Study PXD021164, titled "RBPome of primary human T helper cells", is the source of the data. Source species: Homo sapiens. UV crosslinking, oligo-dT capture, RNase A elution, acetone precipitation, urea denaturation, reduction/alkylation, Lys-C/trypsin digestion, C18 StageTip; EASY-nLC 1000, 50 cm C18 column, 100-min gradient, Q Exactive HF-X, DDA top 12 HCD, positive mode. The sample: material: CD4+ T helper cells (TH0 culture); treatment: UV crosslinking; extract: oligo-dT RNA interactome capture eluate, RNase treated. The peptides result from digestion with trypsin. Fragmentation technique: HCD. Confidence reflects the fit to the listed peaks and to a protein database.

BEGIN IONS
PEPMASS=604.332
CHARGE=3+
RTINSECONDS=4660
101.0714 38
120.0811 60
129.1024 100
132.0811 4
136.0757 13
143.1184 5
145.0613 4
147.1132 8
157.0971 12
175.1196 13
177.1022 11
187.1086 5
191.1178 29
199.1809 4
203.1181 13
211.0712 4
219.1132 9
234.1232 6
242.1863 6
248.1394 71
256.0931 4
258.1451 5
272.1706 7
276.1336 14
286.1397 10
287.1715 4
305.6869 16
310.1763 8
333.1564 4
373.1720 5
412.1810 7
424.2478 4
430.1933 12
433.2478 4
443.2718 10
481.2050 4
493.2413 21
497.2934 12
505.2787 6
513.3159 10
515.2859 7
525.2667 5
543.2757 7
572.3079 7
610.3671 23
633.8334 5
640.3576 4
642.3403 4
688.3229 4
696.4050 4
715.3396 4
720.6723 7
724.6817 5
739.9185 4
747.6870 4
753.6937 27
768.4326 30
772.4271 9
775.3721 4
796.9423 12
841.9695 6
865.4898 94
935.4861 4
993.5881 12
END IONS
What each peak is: a1+ 101.0714, Imm-F 120.0811, internal GS 145.0613, y1+ 175.1196, internal IK 242.1863, a2+ 248.1394, internal SGI 258.1451, b2+ 276.1336, internal GID 286.1397, y6++ 305.6869, b3+ 333.1564, internal SGID 373.1720, y9-H2O++ 424.2478, y9++ 433.2478, y10++ 497.2934, y5+ 513.3159, y6+ 610.3671, y14++ 696.4050, y15++ 739.9185, y8+ 768.4326, y17++ 841.9695, y9+ 865.4898, y10+ 993.5881
Proposed sequence: [Carbamidomethyl]-AFGSGIDIKPGTPPIAGR (25%) or AFGSGID[Carbamidomethyl]IKPGTPPIAGR (25%) or another sequence or form (50%)
The site of the modification is ambiguous.
Neutral mass: 1809.974 Da